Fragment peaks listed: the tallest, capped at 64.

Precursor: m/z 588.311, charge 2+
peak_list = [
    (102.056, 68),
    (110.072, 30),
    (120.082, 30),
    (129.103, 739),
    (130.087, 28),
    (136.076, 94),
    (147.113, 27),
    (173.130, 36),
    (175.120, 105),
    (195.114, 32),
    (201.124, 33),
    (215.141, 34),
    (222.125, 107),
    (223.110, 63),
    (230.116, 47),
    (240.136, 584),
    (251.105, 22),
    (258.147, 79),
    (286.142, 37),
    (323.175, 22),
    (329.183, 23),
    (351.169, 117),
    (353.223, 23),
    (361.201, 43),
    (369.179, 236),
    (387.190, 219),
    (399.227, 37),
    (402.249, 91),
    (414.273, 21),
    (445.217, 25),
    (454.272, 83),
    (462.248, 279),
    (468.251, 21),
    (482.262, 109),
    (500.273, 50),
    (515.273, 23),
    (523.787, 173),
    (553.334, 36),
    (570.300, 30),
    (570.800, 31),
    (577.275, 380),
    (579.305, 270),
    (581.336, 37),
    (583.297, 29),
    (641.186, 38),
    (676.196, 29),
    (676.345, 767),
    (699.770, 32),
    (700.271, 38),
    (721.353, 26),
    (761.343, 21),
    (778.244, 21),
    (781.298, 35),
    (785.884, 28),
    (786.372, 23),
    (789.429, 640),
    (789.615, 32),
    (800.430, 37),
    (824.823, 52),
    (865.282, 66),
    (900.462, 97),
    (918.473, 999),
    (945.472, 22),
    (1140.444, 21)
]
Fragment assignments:
175.120,y1 +R
361.201,y2 +W
462.248,y3 +T
577.275,y4 +D
676.345,y5 +V
789.429,y6 +I
918.473,y7 +E
523.787,y8(2+) +K
258.147,b2 +EK
387.190,b3 +E
500.273,b4 +I
445.217,y3-NH3
900.462,y7-H2O
515.273,y8-NH3(2+)
240.136,b2-H2O
369.179,b3-H2O
482.262,b4-H2O
581.336,b5-H2O
102.056,a1
579.305,precursor-H2O(2+)
Best match: EKEIVDTWR
Conf.: 0.99
Bonds covered: 8 of 8
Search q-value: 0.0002
From protein: Uncharacterized protein (C3Y92_19740, A0A4P6I5J0)
Residues: 243-251
Precursor neutral mass: 1174.607 Da
Order taken from the database: none

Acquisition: Digest: trypsin. Tandem mass spectra were obtained on Orbitrap Exploris 480 by means of HCD fragmentation.